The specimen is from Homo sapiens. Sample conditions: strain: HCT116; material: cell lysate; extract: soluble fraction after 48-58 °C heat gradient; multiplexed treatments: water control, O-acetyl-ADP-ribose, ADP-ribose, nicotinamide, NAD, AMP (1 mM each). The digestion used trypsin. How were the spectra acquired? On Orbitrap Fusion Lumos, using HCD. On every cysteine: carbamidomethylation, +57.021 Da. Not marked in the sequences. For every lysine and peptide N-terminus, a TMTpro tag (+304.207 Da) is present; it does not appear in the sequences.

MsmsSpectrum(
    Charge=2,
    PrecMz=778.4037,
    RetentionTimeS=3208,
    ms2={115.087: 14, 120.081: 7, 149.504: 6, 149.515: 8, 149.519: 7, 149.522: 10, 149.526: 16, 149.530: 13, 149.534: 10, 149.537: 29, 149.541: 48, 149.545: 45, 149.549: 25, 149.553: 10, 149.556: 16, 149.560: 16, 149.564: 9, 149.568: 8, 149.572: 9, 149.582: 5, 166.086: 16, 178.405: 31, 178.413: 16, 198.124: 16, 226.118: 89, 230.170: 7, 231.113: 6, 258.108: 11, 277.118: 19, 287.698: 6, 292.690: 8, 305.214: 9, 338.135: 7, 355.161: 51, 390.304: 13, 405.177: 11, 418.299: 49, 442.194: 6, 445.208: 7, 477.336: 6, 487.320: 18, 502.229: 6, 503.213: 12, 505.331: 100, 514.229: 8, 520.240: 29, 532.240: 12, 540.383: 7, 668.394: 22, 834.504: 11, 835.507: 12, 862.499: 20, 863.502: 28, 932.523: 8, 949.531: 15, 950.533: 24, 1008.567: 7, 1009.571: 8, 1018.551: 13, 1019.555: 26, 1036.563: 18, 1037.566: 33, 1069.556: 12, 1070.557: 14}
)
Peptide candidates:
#1 LSPPYSSPQEF (prob. 99%)
PTMs: only the fixed ones
Chemical formula: C66[13C]7H107N13[15N]2O22
Precursor mass error: +2.4 ppm
Explained intensity: 40%
Backbone bonds with an ion: 6 of 10
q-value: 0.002
Protein: Transcription intermediary factor 1-beta (TRIM28, Q13263)
Protein's organism: Homo sapiens
Observed mass: 1554.793 Da
Termini: one end was not made by the enzyme
Order not shown by the fragments: P3-Y5, P8-E10
Explained peaks: 120.081 (imm. F), 166.086 (y1+), 277.118 (y2-H2O+), 305.214 (whole tag), 338.135 (internal YSS), 355.161 (internal PQE), 390.304 (a1+), 405.177 (y3-H2O+), 418.299 (b1+), 442.194 (internal SPQE), 445.208 (internal SPPY), 477.336 (a2+), 487.320 (b2-H2O+), 502.229 (y4-H2O+), 503.213 (y4-NH3+), 505.331 (b2+), 520.240 (y4+), 532.240 (internal PPYSS), 834.504 (a5+), 862.499 (b5+), 949.531 (b6+), 1008.567 (a7+), 1009.571 (a7+ isotope), 1018.551 (b7-H2O+), 1036.563 (b7+)